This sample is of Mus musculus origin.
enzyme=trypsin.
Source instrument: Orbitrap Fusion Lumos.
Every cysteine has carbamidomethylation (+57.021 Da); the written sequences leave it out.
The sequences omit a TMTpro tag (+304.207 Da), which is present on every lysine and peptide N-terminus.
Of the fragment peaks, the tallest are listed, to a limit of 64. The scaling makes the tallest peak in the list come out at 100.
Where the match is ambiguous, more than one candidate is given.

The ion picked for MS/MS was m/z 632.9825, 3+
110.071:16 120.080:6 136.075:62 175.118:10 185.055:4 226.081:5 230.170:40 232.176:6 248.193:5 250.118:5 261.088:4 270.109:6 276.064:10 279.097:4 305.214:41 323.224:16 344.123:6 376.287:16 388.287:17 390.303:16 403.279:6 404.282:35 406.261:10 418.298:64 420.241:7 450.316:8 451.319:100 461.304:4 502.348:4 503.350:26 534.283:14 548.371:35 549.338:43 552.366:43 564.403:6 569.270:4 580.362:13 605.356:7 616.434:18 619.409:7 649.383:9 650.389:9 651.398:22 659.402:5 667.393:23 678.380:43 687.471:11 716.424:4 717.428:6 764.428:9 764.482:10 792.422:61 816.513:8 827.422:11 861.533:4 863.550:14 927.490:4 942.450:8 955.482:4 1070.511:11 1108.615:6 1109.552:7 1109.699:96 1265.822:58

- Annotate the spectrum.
  451.319 y1 +K | 552.366 y2 +T | 667.393 y3 +D | 827.422 y4 +C | 942.450 y5 +D | 418.298 b1 +I | 549.338 b2 +M | 678.380 b3 +E | 792.422 b4 +N | 955.482 b5 +Y | 1070.511 b6 +D | 649.383 y3-H2O | 390.303 a1 | 650.389 a3 | 764.428 a4 | 927.490 a5 | 261.088 internal-ME | 276.064 internal-DC | 279.097 internal-YD | 136.075 Y immonium | 305.214 whole tag

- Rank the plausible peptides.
  IMENYDCDTK, 0.99

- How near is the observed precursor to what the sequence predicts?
  The calculated m/z equals 632.9824; accordingly, the error equals +0.1 ppm.